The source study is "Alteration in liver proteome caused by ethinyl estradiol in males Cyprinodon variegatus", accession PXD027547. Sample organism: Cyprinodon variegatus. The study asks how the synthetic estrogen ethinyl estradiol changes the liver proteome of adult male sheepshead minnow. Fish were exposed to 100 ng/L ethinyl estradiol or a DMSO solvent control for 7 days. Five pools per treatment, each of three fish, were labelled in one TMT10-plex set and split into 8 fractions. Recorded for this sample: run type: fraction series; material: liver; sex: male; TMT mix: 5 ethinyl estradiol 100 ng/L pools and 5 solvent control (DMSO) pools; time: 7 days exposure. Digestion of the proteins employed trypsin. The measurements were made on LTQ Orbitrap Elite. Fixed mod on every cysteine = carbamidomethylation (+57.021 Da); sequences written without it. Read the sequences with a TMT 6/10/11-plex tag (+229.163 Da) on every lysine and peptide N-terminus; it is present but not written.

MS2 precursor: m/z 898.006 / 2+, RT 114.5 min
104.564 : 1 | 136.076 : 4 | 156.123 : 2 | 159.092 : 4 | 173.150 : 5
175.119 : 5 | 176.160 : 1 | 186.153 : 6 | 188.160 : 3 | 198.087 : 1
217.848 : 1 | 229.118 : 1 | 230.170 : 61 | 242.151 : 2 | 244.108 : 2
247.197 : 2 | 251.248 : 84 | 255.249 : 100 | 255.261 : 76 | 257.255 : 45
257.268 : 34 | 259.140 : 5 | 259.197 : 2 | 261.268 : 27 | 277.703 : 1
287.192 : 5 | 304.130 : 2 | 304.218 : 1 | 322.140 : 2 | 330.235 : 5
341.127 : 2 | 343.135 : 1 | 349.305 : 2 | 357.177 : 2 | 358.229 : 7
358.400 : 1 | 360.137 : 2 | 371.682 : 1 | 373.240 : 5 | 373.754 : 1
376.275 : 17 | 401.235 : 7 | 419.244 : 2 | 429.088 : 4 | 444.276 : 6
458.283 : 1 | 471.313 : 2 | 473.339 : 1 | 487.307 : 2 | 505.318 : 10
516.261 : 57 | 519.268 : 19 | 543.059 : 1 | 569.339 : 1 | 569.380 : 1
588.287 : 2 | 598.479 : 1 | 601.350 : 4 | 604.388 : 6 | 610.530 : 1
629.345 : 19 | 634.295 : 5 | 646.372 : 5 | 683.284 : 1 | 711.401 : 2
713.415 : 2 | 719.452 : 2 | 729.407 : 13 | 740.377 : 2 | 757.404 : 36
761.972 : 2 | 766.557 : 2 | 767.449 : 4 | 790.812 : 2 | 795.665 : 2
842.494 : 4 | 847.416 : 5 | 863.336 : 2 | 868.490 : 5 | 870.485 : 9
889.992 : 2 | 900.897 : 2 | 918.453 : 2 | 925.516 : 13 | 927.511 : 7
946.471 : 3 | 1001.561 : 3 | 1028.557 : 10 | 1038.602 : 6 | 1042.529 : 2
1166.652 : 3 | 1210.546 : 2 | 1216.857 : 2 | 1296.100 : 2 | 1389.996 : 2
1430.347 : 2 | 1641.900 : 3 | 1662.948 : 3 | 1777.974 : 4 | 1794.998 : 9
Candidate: GNDLQIGTYVEK - 99%
Chemical formula: C74[13C]8H133N17[15N]2O25
Monoisotopic mass: 1793.9929 Da
Explained intensity: 38%
Bond coverage: 11 of 11
Precursor neutral mass: 1793.997 Da
Peaks accounted for: immonium Y = 136.076; cleaved tag = 230.170; a1 = 259.197; b1 = 287.192; internal GTY-18 = 304.130; internal GTY = 322.140; internal DLQ = 357.177; a2 = 373.240; y1 = 376.275; b2 = 401.235; y2-18 = 487.307; y2 = 505.318; b3 = 516.261; a4 = 601.350; y3 = 604.388; b4 = 629.345; a5 = 729.407; b5-17 = 740.377; b5 = 757.404; y4 = 767.449; a6 = 842.494; y5 = 868.490; b6 = 870.485; y6 = 925.516; b7 = 927.511; b8 = 1028.557; y7 = 1038.602; y8 = 1166.652; prec = 1794.998